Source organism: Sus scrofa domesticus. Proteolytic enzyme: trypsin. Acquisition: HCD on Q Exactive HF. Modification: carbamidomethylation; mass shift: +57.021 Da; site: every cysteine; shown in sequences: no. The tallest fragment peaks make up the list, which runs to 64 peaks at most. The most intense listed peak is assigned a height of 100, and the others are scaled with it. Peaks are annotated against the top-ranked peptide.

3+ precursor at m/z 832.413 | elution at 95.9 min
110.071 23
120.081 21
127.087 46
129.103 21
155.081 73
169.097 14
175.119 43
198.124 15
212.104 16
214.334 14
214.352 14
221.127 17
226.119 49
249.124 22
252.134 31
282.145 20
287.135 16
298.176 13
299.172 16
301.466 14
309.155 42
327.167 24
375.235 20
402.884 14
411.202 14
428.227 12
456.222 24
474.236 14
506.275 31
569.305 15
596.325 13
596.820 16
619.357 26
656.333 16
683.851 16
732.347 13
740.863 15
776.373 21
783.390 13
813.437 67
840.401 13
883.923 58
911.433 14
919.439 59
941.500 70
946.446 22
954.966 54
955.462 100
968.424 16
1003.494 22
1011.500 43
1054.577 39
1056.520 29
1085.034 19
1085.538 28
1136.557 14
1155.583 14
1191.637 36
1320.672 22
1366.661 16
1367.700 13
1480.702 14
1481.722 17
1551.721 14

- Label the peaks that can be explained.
  955.462 [y17^2 isotope], 155.081 [b2], 941.500 [y8], 813.437 [y7], 919.439 [y16^2], 883.923 [y15^2], 954.966 [y17^2], 226.119 [b3], 127.087 [a2], 1011.500 [y18^2], 175.119 [y1], 309.155 [b4-H2O], 1054.577 [y9], 1191.637 [y10], 506.275 [y4], 1085.538 [y19^2 isotope], 619.357 [y5], 456.222 [b5-H2O], 327.167 [b4], 110.071 [imm. H], 249.124 [int TF], 1320.672 [y11], 946.446 [y17-NH3^2], 120.081 [imm. F], 776.373 [y13^2], 375.235 [y3], 1085.034 [y19^2], 221.127 [int TF-CO], 287.135 [int ASQ], 299.172 [a4], 198.124 [a3], 569.305 [b6-H2O], 740.863 [y12^2], 474.236 [b5], 169.097 [int PA], 1480.702 [y12], 1551.721 [y13], 596.325 [y10^2], 840.401 [y14^2], 732.347 [y12-NH3^2]

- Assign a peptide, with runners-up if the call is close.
  GPATFLAASQACEHLQGHLMTVR (confidence 99%)

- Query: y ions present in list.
  y1, y3, y4, y5, y7, y8, y9, y10, y11, y12, y13, y14, y15, y16, y17, y18 and y19.

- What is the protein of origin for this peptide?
  Thrombomodulin (THBD, A0A8W4FEQ7), residues 41 to 63; it is shared, with other genes numbering 2.

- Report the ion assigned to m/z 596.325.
  The peak at m/z 596.325 comes from y10^2, that is, the last 10 residues (HLQGHLMTVR), charge 2+.

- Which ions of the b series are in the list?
  b2, b3, b4 and b5.